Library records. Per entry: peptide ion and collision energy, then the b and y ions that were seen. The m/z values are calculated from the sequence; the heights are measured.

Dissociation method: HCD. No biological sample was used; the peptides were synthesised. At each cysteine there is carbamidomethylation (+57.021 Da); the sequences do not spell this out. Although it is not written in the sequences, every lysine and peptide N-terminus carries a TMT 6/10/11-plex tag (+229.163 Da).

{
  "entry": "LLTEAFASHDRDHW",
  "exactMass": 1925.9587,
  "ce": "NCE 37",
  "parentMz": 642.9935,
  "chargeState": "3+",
  "peak_mz": [205.10, 342.16, 343.25, 433.19, 456.34, 457.18, 476.70, 512.22, 557.39, 585.76, 613.28, 621.28, 657.85, 686.43, 728.31, 735.90, 757.47, 793.41, 861.94, 865.37, 904.53, 952.40, 975.57, 1023.44, 1062.60, 1170.51, 1241.54],
  "int": [17, 17, 32, 14, 31, 3, 12, 8, 31, 4, 17, 4, 4, 100, 18, 4, 96, 35, 14, 18, 22, 23, 10, 18, 6, 6, 3],
  "label": ["y1", "y2", "b1", "y6^2", "b2", "y3", "y7^2", "y8^2", "b3", "y9^2", "y4", "y10^2", "b10^2", "b4", "y5", "b11^2", "b5", "b12^2", "b13^2", "y6", "b6", "y7", "b7", "y8", "b8", "y9", "y10"]
}

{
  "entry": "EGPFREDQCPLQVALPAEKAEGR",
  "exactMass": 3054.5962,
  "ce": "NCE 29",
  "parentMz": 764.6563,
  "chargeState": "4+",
  "peak_mz": [175.12, 232.14, 359.21, 395.24, 408.73, 416.23, 473.25, 495.28, 530.77, 543.81, 570.00, 594.80, 600.35, 635.87, 660.36, 674.81, 685.40, 723.34, 749.43, 779.88, 799.42, 843.91, 854.50, 880.80, 893.44, 899.80, 928.96, 934.52, 942.16, 961.17, 985.50, 989.56, 998.55, 1060.53, 1086.61, 1199.69, 1270.73, 1369.80],
  "int": [7, 30, 13, 17, 7, 3, 3, 3, 100, 43, 3, 7, 10, 17, 3, 43, 17, 7, 20, 27, 7, 63, 33, 3, 27, 13, 43, 7, 20, 10, 17, 10, 30, 3, 67, 7, 13, 7],
  "label": ["y1", "y2", "b1", "y5^2", "b5^2", "b2", "b6^2", "y7^2", "b7^2", "y8^2", "y14^3", "b8^2", "y9^2", "y10^2", "b4", "b9^2", "y11^2", "b10^2", "y12^2", "b11^2", "y19^3", "b12^2", "y14^2", "y21^3", "b13^2", "y22^3", "b14^2", "y15^2", "b21^3", "b22^3", "b15^2", "y7", "y16^2", "b7", "y8", "y9", "y10", "y11"]
}

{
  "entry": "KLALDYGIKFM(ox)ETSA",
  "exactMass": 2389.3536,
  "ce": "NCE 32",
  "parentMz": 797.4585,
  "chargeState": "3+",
  "peak_mz": [177.09, 278.13, 294.22, 350.76, 386.28, 407.18, 442.82, 500.33, 581.87, 587.43, 610.38, 666.92, 700.51, 771.55, 845.55, 884.63, 919.08, 992.60, 999.66, 1057.12, 1058.54, 1107.64, 1162.72, 1219.75, 1228.64, 1332.83, 1391.71],
  "int": [7, 3, 6, 9, 26, 1, 13, 100, 16, 4, 28, 13, 2, 4, 24, 1, 8, 3, 10, 3, 5, 4, 2, 3, 3, 3, 4],
  "label": ["y2", "y3", "b1^2", "b2^2", "b3^2", "y4", "b4^2", "b5^2", "b6^2", "b1", "b7^2", "b8^2", "b2", "b3", "b9^2", "b4", "b10^2", "b11^2", "b5", "b12^2", "y7", "b13^2", "b6", "b7", "y9", "b8", "y10"]
}

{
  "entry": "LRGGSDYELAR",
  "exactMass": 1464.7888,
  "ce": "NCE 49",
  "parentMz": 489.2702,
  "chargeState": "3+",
  "peak_mz": [175.12, 246.16, 250.18, 307.20, 343.25, 350.72, 359.24, 408.23, 488.28, 489.76, 499.36, 554.29, 651.35, 700.43, 766.37, 815.46, 967.45, 978.52, 1107.56],
  "int": [70, 16, 6, 3, 15, 3, 29, 100, 14, 6, 1, 6, 14, 2, 2, 11, 3, 2, 2],
  "label": ["y1", "y2", "b2^2", "b4^2", "b1", "b5^2", "y3", "b6^2", "y4", "b7^2", "b2", "b8^2", "y5", "b5", "y6", "b6", "y9", "b7", "b8"]
}